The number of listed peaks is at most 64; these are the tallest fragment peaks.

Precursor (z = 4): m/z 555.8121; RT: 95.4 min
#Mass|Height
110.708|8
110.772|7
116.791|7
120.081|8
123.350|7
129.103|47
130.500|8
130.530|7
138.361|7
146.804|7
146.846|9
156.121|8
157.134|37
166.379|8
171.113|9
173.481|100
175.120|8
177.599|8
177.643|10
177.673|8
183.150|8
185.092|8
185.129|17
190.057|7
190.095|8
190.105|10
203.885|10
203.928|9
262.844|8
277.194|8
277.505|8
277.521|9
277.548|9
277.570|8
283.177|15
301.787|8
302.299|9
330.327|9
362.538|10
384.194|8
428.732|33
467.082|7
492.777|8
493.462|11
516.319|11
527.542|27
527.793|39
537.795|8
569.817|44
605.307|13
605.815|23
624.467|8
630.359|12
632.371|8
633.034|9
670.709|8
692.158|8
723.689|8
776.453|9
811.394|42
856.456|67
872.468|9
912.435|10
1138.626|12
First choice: LPDTELSVKVPGKPEGEVVAR
Conf.: fairly confident
Modified residues: none
Explained intensity: 31%
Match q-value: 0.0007
Observed mass: 2219.219 Da
Labelled peaks: {"y1": 175.12, "a2": 183.15, "internal PGK": 283.18, "y8++": 428.73, "y9++": 492.78, "y20++++": 527.54, "y20++++ 13C": 527.79, "y11++": 569.82, "y6": 630.36, "y19+++": 670.71, "y15++": 776.45, "y8": 856.46, "y11": 1138.63}

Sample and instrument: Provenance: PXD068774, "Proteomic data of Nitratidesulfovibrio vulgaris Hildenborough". The sample was sourced from Nitratidesulfovibrio vulgaris str. Hildenborough. The proteins had been digested by trypsin. Measured on Orbitrap Fusion (HCD).